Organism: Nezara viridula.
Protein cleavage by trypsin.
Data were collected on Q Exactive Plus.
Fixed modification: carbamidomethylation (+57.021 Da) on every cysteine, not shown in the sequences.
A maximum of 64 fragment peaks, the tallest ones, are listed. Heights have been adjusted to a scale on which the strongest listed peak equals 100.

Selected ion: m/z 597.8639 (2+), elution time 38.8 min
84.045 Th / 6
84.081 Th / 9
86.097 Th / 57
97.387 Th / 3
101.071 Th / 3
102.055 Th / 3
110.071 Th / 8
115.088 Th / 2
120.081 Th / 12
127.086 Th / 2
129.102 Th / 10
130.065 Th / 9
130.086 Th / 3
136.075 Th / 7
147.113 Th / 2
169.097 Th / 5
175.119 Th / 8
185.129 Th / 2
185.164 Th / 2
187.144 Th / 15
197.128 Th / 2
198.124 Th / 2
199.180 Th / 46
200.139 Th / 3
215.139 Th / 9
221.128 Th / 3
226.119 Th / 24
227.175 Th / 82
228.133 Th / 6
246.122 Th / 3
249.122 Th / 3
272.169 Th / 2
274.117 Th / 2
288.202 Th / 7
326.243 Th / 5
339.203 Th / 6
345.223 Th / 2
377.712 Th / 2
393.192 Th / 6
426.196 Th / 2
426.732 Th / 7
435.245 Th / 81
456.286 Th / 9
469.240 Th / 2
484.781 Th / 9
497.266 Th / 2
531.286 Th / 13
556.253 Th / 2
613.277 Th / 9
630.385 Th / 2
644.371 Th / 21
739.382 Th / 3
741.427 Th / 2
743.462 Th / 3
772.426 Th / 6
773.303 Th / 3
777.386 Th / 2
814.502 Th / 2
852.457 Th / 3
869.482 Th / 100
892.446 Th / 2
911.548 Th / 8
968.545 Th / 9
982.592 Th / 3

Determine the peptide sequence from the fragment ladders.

Precursor m/z 597.8639, charge 2+, neutral mass 1193.713 Da.

y series, read from the C-terminus, beginning at water plus a proton (19.018):
y1 175.119: +156.101 = R
y3 345.223: +170.104 = possibly A + V, or G + L/I (order not shown)
y? 531.286: +186.063 = possibly W, or A + D, or E + G (order not shown)
y? 644.371: +113.085 = L/I
y? 772.426: +128.055 = Q
y? 869.482: +97.056 = P
y? 968.545: +99.063 = V
Spacing between the final y ion and MH+: 226.18 = a gap consistent with L/I + L/I

b-ion ladder, read starting at the N-terminus, from a single proton (1.007):
b2 227.175: +226.168 = a gap consistent with L/I + L/I
b3 326.243: +99.068 = V

The steps fix [226.168 Da]VPQL[186.063 Da][170.104 Da]R, where a mass stands for residues that they leave open. I and L are not distinguished.

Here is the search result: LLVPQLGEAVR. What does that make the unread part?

226.168 Da is LL, whose residues add up to 226.168.
186.063 Da is GE, whose residues add up to 186.064.
170.104 Da is AV, whose residues add up to 170.106.
Its calculated mass is 1193.713 Da, and the precursor gives 1193.713.

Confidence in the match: near certain, 99%
Assigned peaks: 175.119 [y1], 345.223 [y3], 531.286 [y5], 644.371 [y6], 772.426 [y7], 869.482 [y8], 435.245 [y8++], 968.545 [y9], 484.781 [y9++], 227.175 [b2], 326.243 [b3], 377.712 [y7-H2O++], 852.457 [y8-NH3], 426.732 [y8-NH3++], 199.180 [a2], 197.128 [internal VP], 198.124 [internal PQ-CO], 226.119 [internal PQ], 339.203 [internal PQL], 84.045 [imm(E-H2O)], 86.097 [imm(L/I)], 101.071 [imm(Q)], 102.055 [imm(E)]